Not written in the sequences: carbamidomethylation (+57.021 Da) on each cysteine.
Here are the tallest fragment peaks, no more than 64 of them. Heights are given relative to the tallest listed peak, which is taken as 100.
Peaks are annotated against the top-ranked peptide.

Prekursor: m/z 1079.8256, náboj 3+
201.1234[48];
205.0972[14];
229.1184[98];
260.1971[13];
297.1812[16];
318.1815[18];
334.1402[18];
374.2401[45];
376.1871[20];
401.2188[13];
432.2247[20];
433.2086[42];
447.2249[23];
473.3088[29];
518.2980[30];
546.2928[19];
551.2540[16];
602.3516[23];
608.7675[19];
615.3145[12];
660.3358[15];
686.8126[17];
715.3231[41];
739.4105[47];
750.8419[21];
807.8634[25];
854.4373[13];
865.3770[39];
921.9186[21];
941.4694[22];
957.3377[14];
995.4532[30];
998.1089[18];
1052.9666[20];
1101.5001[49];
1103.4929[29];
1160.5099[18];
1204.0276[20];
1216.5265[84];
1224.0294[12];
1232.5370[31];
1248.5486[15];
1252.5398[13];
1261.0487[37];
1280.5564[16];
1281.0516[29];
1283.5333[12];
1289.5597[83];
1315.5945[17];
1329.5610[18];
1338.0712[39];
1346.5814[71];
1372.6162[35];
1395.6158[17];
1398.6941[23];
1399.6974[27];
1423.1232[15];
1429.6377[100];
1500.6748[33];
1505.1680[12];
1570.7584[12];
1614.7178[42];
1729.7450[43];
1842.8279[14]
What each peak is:
- y2, 260.1971
- y3, 374.2401
- y4, 473.3088
- y5, 602.3516
- y6, 739.4105
- y7, 854.4373
- y8, 941.4694
- y9, 1101.5001
- y9 2+, 551.2540
- y10, 1216.5265
- y10 2+, 608.7675
- y11, 1315.5945
- y12, 1372.6162
- y12 2+, 686.8126
- y13, 1429.6377
- y13 2+, 715.3231
- y14, 1500.6748
- y14 2+, 750.8419
- y15, 1614.7178
- y15 2+, 807.8634
- y16, 1729.7450
- y16 2+, 865.3770
- y17, 1842.8279
- y17 2+, 921.9186
- y18 2+, 995.4532
- y19 2+, 1052.9666
- y20 2+, 1103.4929
- y21 2+, 1160.5099
- y22 2+, 1204.0276
- y23 2+, 1232.5370
- y24 2+, 1261.0487
- y25 2+, 1289.5597
- y26 2+, 1346.5814
- y29 2+, 1505.1680
- b2, 229.1184
- b3, 376.1871
- b4, 433.2086
- b5, 546.2928
- b6, 660.3358
- b13, 1248.5486
- b14, 1395.6158
- y23-NH3 2+, 1224.0294
- y24-NH3 2+, 1252.5398
- y25-H2O 2+, 1280.5564
- y25-NH3 2+, 1281.0516
- y26-NH3 2+, 1338.0712
- y28-NH3 2+, 1423.1232
- a2, 201.1234
- a5, 518.2980
- int(FG), 205.0972
- int(FGL), 318.1815
- int(EFG), 334.1402
- int(FGLN), 432.2247
- int(EFGL), 447.2249
First choice: VEFGLNGGGSNTDFIDNAGGVDCSDHEVNIK
P(correct): 45%
Other candidates: VEFGINGGGSNTDFIDNAGGVDCSDHEVNIK [45%]

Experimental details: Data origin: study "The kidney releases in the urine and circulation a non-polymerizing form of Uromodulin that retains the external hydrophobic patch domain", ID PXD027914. The peptides result from digestion with trypsin. Fragmented by HCD.